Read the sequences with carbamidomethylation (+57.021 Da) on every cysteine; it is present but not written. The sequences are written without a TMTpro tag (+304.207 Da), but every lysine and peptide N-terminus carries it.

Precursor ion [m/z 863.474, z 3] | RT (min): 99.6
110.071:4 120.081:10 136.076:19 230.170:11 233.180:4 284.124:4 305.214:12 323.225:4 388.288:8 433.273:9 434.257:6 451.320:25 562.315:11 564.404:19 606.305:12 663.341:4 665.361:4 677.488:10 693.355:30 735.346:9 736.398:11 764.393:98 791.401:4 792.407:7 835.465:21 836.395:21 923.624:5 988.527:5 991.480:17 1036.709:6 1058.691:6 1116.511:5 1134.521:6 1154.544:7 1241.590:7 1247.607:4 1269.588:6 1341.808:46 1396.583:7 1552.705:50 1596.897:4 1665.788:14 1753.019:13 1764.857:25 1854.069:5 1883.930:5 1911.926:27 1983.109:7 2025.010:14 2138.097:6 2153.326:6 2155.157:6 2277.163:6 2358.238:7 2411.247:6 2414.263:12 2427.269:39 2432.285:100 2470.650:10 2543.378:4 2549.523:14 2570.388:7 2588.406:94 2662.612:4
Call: EGDETPNSIPADIVFIIK, carrying a sodium ion in place of a proton (+21.982 Da) at an undetermined site
How sure: 0.90
Runners-up: none
Protein: DnaJ (Hsp40) homolog, subfamily B, member 4 (Dnajb4, A0A9K3Y755)
Protein positions: 219-236
Observed mass: 2587.400 Da
Assignments: 451.320 -> y1 +K | 564.404 -> y2 +I | 677.488 -> y3 +I | 923.624 -> y5 +VF | 1036.709 -> y6 +I | 1341.808 -> y9 +PAD[+21.9819] | 1753.019 -> y13 | 1854.069 -> y14 +T | 1983.109 -> y15 +E | 2155.157 -> y17 +GD | 434.257 -> b1 +E | 606.305 -> b3 +GD | 735.346 -> b4 +E | 836.395 -> b5 +T | 1134.521 -> b8 +PNS | 1247.607 -> b9 +I | 1552.705 -> b12 +PAD[+21.9819] | 1665.788 -> b13 +I | 1764.857 -> b14 +V | 1911.926 -> b15 +F | 2025.010 -> b16 +I | 2138.097 -> b17 +I | 1116.511 -> b8-H2O | 1883.930 -> a15 | 2588.406 -> precursor | 120.081 -> imm. F | 305.214 -> cleaved tag

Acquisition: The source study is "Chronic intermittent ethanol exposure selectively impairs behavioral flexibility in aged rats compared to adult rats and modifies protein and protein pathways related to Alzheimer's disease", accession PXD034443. The sample was taken from Rattus norvegicus. The sample: material: hippocampus; time: young adult (8 weeks old at start); tmt mix: ethanol gavage and water gavage rats; fraction: 24. Digestion of the proteins employed trypsin. Instrument of acquisition: Q Exactive HF.